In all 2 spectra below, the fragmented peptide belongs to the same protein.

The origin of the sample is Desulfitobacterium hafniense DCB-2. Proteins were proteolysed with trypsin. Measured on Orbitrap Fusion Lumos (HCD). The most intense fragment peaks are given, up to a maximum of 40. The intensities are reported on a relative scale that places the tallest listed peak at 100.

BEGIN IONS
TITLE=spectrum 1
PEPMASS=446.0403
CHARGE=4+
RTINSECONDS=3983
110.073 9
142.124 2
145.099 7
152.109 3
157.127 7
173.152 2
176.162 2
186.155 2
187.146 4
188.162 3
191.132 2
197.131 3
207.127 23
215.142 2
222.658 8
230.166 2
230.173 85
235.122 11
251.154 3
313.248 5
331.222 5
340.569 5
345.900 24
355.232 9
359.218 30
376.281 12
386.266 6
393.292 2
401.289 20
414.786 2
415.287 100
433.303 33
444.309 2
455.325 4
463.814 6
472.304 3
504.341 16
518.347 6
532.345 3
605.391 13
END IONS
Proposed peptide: [TMT6plex]-EIK[TMT6plex]PHLTAGK[TMT6plex]
Probability correct: 99%
Assignments: 376.281 is y1 +K[TMT6plex], 433.303 is y2 +G, 504.341 is y3 +A, 605.391 is y4 +T, 359.218 is b1 +[TMT6plex]-E, 472.304 is b2 +I, 415.287 is b3++ +K[TMT6plex], 463.814 is b4++ +P, 532.345 is b5++ +H, 355.232 is b5+++, 331.222 is a1, 444.309 is a2, 187.146 is internal-LT-CO, 197.131 is internal-LT-H2O, 207.127 is internal-PH-CO, 215.142 is internal-LT, 235.122 is internal-PH, 251.154 is internal-HL, 455.325 is internal-K[TMT6plex]P, 110.073 is immonium H, 230.173 is tag ion

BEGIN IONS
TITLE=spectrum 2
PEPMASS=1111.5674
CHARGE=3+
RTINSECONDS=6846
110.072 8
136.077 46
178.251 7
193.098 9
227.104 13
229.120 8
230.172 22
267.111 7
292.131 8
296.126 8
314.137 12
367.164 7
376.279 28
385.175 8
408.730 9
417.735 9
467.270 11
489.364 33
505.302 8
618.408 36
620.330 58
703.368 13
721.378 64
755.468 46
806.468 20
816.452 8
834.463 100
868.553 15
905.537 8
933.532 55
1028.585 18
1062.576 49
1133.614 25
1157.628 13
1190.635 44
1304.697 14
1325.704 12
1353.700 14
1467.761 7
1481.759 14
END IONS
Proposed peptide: [TMT6plex]-AGFDTLVEAGYQPESAYFEC[Carbamidomethyl]LHELK[TMT6plex]
Probability correct: 99%
Assignments: 376.279 is y1 +K[TMT6plex], 489.364 is y2 +L, 618.408 is y3 +E, 755.468 is y4 +H, 868.553 is y5 +L, 1028.585 is y6 +C[Carbamidomethyl], 1157.628 is y7 +E, 1304.697 is y8 +F, 1467.761 is y9 +Y, 505.302 is b3 +[TMT6plex]-AGF, 620.330 is b4 +D, 721.378 is b5 +T, 834.463 is b6 +L, 933.532 is b7 +V, 1062.576 is b8 +E, 1133.614 is b9 +A, 1190.635 is b10 +G, 1353.700 is b11 +Y, 1481.759 is b12 +Q, 703.368 is b5-H2O, 816.452 is b6-H2O, 806.468 is a6, 905.537 is a7, 1325.704 is a11, 227.104 is internal-PE, 229.120 is internal-VE, 267.111 is internal-HE, 292.131 is internal-YQ, 296.126 is internal-PES-H2O, 314.137 is internal-PES, 385.175 is internal-PESA, 110.072 is immonium H, 136.077 is immonium Y, 230.172 is tag ion

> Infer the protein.
Ketol-acid reductoisomerase (NADP(+)) (ilvC, B8FU98).

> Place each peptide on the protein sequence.
EIKPHLTAGK (93-102), AGFDTLVEAGYQPESAYFECLHELK (209-233).

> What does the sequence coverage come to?
Out of 333 residues, 35; that is 11%.